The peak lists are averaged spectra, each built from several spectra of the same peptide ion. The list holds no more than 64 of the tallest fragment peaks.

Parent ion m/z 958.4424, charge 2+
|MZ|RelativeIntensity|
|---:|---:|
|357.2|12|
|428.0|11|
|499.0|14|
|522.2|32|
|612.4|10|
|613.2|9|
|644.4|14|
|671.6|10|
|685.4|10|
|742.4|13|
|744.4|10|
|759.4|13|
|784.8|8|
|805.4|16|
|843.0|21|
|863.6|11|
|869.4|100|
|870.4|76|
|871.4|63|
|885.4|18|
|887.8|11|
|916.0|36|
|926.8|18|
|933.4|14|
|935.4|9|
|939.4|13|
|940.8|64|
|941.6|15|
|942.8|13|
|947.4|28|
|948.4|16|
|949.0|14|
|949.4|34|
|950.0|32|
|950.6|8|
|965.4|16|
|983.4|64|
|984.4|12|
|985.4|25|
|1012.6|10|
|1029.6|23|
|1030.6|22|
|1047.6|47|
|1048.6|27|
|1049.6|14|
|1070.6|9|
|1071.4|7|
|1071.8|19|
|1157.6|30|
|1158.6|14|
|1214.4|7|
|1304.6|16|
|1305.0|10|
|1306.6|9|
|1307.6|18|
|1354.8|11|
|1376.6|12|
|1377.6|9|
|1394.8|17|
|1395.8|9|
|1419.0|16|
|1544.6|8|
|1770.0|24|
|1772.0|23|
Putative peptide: AAAADVIM[Oxidation]SSNPSYM[Oxidation]EVK (firm)
Modifications: oxidation on M8 and oxidation on M15; Chemical formula: C80H130N20O30S2; Monoisotopic mass: 1914.8703 Da; Bonds covered: 9 of 17; Protein match: Microsomal triglyceride transfer protein large subunit (mttp, A0A0R4IVV0)
Fragment assignments: 357.2 is y3-H2O; 522.2 is y4; 612.4 is b7; 685.4 is y5; 759.4 is b8; 869.4 is y7; 887.8 is y16(2+); 933.4 is b10; 949.4 is prec-H2O(2+); 983.4 is y8; 984.4 is y8 M+1; 1029.6 is b11-H2O; 1047.6 is b11; 1048.6 is b11 M+1; 1070.6 is y9; 1071.4 is y9 M+1; 1157.6 is y10; 1158.6 is y10 M+1; 1214.4 is b13-NH3; 1304.6 is y11; 1376.6 is b14-H2O; 1377.6 is b14-H2O M+1; 1394.8 is b14; 1395.8 is b14 M+1; 1770.0 is b17

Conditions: The sample was prepared from Danio rerio. Peptide fragmentation: CID. The fragment scans are low resolution (about ±0.5 m/z).